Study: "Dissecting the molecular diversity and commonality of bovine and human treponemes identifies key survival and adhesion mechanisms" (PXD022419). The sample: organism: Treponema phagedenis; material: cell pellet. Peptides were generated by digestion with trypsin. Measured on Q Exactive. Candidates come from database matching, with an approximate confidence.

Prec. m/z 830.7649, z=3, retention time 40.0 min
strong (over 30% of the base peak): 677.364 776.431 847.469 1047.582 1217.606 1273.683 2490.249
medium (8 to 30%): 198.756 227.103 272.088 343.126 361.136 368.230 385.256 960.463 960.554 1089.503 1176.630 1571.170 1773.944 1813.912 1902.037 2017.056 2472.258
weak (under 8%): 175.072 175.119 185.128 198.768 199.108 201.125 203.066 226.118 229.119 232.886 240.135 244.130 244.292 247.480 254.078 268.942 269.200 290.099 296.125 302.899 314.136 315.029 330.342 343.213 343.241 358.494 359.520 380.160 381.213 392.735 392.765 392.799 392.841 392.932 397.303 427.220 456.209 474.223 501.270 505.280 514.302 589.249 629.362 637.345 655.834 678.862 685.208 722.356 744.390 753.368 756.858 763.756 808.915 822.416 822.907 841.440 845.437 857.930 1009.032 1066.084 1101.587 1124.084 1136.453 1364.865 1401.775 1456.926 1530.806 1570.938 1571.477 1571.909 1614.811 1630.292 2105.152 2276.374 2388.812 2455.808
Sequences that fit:
1. DSSALDKKDEKPESIAVYEPIR - 0.99
Modified residues: none
Calculated mass: 2489.2649 Da
Intensity explained: 72%
Backbone bonds with an ion: 19 of 21
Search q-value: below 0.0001
Observed mass: 2489.273 Da
Assignments:
175.119 y1
385.256 y3
514.302 y4
677.364 y5
776.431 y6
847.469 y7
960.554 y8
1047.582 y9
1176.630 y10
1273.683 y11
637.345 y11^2+
1401.775 y12
1530.806 y13
1773.944 y15
1902.037 y16
2017.056 y17
1009.032 y17^2+
203.066 b2
290.099 b3
361.136 b4
474.223 b5
589.249 b6
845.437 b8
960.463 b9
1089.503 b10
1217.606 b11
722.356 b13^2+
822.416 b15^2+
857.930 b16^2+
1813.912 b17
368.230 y3-NH3
272.088 b3-H2O
343.126 b4-H2O
456.209 b5-H2O
756.858 b14-H2O^2+
175.072 a2
185.128 internal AL
199.108 internal PE-CO
201.125 internal SI
227.103 internal PE
229.119 internal LD
244.130 internal DK
296.125 internal PES-H2O
314.136 internal PES
427.220 internal PESI
501.270 internal KKDE